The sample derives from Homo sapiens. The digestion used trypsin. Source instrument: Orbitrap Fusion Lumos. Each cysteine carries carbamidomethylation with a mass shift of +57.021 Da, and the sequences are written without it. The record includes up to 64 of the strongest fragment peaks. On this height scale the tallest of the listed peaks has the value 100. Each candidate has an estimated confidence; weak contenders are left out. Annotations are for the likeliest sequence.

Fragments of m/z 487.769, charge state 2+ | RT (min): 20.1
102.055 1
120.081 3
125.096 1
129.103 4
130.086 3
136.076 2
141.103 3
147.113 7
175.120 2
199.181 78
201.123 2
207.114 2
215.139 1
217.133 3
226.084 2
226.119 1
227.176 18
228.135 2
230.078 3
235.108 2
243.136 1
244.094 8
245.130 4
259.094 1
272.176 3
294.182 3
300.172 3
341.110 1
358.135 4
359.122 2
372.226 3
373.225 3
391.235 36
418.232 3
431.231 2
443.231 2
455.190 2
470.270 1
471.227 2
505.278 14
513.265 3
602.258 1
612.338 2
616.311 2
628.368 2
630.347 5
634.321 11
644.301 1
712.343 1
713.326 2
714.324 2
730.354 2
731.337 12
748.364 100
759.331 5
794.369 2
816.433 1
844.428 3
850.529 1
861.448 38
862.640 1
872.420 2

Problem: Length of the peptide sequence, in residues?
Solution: 8 residues long.

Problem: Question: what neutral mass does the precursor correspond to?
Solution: 973.523 Da, calculated as (m/z − 1.00728) × 2.

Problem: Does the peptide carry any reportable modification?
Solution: No, none.

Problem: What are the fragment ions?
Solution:
  147.113 y1
  294.182 y2
  391.235 y3
  505.278 y4
  634.321 y5
  748.364 y6
  861.448 y7
  431.231 y7^2+
  227.176 b2
  129.103 y1-18
  130.086 y1-17
  373.225 y3-18
  616.311 y5-18
  730.354 y6-18
  731.337 y6-17
  844.428 y7-17
  199.181 a2
  217.133 int PF-28
  226.084 int NE-18
  228.135 int LN
  244.094 int NE
  245.130 int PF
  358.135 int NEN
  455.190 int NENP
  102.055 immonium E
  120.081 immonium F

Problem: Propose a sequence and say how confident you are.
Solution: LLNENPFK, near certain

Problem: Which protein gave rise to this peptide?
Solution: A-kinase anchor protein 4 (AKAP4, Q5JQC9), residues 637 to 644.

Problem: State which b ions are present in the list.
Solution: b2.

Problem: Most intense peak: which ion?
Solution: What appears at m/z 748.364 is y6, namely the last 6 residues (NENPFK), charge 1+.

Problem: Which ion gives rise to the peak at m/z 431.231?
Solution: Peak m/z 431.231 -> y7^2+: the last 7 residues (LNENPFK), charge 2+.